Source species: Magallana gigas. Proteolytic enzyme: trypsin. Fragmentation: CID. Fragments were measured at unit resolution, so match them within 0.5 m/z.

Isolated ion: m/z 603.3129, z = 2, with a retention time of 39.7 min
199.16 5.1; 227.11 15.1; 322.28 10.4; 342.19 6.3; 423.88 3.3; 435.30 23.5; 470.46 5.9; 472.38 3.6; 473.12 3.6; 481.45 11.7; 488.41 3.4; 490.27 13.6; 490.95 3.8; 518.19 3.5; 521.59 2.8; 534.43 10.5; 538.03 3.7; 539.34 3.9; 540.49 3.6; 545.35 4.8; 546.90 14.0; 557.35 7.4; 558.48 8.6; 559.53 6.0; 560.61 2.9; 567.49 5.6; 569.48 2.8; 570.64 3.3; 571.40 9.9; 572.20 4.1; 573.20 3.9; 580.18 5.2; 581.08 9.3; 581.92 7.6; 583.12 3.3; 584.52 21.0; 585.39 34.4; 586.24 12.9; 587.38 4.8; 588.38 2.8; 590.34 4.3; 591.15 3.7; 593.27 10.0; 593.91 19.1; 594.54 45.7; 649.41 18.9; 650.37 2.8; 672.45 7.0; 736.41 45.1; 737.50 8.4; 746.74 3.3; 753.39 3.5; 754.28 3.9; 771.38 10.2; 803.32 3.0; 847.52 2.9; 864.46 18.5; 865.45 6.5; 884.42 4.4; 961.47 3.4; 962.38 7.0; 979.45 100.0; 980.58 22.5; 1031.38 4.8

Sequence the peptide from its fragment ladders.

At charge 2+, a precursor m/z of 603.3129 gives a neutral mass of 1204.611 Da.

y ladder, read from the C-terminal end, beginning with water plus a proton (19.018):
y2 322.28: +303.26 = a gap, perhaps F + R, or M(+15.99) + R
y3 435.30: +113.02 = L/I
y4 534.43: +99.13 = V
y5 649.41: +114.98 = D
y6 736.41: +87.00 = S
y7 864.46: +128.05 = K/Q
y8 979.45: +114.99 = D
Gap from the last y ion to MH+: 226.17 = a gap, perhaps E + P, or L/I + L/I

b ions in order from the N-terminus, measured from a proton (1.007):
b2 227.11: +226.10 = a gap, perhaps E + P, or L/I + L/I
b3 342.19: +115.08 = D
b5 557.35: +215.16 = a gap, perhaps K/Q + S, or N + T
b6 672.45: +115.10 = D
b7 771.38: +98.93 = V
b8 884.42: +113.04 = L/I
Step from the last b ion to MH+ less water: 303.19 = a gap, perhaps F + R, or M(+15.99) + R

Result: {226.10}D(K/Q)SDVL{303.26}, incomplete where a mass is shown. Leu and Ile weigh the same, so both are written L.

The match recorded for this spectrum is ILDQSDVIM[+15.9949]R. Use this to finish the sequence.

226.10 = IL (calculated 226.168)
303.26 = M[+15.9949]R (calculated 303.137)
Peptide mass: 1204.612 Da (calculated).

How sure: almost certain
Labelled peaks: 199.16 (a(2)) | 227.11 (b(2)) | 322.28 (y(2)) | 342.19 (b(3)) | 435.30 (y(3)) | 481.45 (y(8)-H2O++) | 490.27 (y(8)++) | 534.43 (y(4)) | 539.34 (b(5)-H2O) | 546.90 (y(9)++) | 557.35 (b(5)) | 594.54 (parent-H2O++) | 649.41 (y(5)) | 650.37 (y(5) 13C) | 672.45 (b(6)) | 736.41 (y(6)) | 737.50 (y(6) 13C) | 753.39 (b(7)-H2O) | 771.38 (b(7)) | 847.52 (y(7)-NH3) | 864.46 (y(7)) | 865.45 (y(7) 13C) | 884.42 (b(8)) | 961.47 (y(8)-H2O) | 962.38 (y(8)-NH3) | 979.45 (y(8)) | 980.58 (y(8) 13C)